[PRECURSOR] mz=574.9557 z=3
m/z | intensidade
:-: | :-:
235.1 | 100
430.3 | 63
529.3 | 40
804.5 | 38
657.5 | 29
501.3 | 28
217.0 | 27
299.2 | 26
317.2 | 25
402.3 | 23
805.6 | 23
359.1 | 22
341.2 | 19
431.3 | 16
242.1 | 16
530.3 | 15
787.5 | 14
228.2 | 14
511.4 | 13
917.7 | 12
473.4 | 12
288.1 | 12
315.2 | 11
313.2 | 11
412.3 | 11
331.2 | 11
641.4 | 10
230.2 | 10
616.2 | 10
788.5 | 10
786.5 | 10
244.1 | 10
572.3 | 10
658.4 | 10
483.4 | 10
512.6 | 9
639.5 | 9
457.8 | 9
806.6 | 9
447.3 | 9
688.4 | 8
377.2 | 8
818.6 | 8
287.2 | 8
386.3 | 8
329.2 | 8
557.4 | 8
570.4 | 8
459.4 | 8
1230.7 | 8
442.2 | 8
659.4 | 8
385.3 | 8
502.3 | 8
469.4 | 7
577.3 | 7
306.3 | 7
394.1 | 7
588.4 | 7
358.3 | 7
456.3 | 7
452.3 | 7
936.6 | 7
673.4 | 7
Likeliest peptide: STQLVQFLADSGVAASE
Certainty: 99%
Runners-up: none
Molecular formula: C74H119N19O28; Monoisotopic mass: 1721.8472 Da; Error: -1.1 ppm; Share of listed intensity explained: 58%; Backbone bonds with an ion: 9 of 16; Specificity: one end was not made by the enzyme; Order taken from the database: S1-Q3, A9-V13, S16-E17
Peak annotations: 235.1 = y2, 288.1 = y3-H2O, 299.2 = b3-H2O, 306.3 = y3, 317.2 = b3, 359.1 = y4-H2O, 377.2 = y4, 412.3 = b4-H2O, 430.3 = b4, 431.3 = b4 isotope, 459.4 = b8++, 501.3 = a5, 511.4 = b5-H2O, 529.3 = b5, 530.3 = b5 isotope, 639.5 = b6-H2O, 657.5 = b6, 658.4 = b6 isotope, 786.5 = b7-H2O, 787.5 = b7-NH3, 804.5 = b7, 805.6 = b7 isotope, 917.7 = b8, 1230.7 = b12-NH3

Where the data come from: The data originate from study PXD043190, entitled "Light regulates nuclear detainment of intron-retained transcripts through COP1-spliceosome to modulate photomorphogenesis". The material is from Arabidopsis thaliana. Recorded for this sample: genotype: DCS4 overexpression (Flag tag); treatment: immunoprecipitation bait DCS4 (Flag tag). Protein cleavage by trypsin. Measured on Orbitrap Fusion (HCD). The fragment scans are low resolution (about ±0.5 m/z).